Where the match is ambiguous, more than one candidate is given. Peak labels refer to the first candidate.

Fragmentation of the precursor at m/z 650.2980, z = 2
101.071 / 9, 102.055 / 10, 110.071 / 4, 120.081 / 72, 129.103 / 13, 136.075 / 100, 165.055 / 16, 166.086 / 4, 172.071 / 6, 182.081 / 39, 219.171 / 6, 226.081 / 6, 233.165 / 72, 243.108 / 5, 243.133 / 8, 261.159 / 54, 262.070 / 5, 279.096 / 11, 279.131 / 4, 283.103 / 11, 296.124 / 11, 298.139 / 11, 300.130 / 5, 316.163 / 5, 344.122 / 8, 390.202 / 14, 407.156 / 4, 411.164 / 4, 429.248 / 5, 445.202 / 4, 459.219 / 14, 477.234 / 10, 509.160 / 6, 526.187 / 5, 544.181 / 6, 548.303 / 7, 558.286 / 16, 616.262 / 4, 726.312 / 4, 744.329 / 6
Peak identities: imm Y at 136.075 | a2 at 233.165 | imm F at 120.081 | b2 at 261.159 | y1 at 182.081 | b3 at 390.202 | b4-18 at 459.219 | y2 at 296.124 | y2-17 at 279.096 | b4 at 477.234 | imm E at 102.055 | imm Q at 101.071 | LE internal at 243.133 | GN internal at 172.071 | GNQ internal at 300.130 | NQ internal at 243.108 | y3-17 at 407.156
Proposed sequence: FLESVEGNQNY, probability 99%
Mods: none
Calculated monoisotopic mass: 1298.5779 Da
Error: +2.7 ppm
Neutral mass: 1298.581 Da
Residues the ladder does not order: F1-L2, V5-Q9

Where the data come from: Derived from Homo sapiens. Sample preparation did not include digestion with a protease. Measured on orbitrap.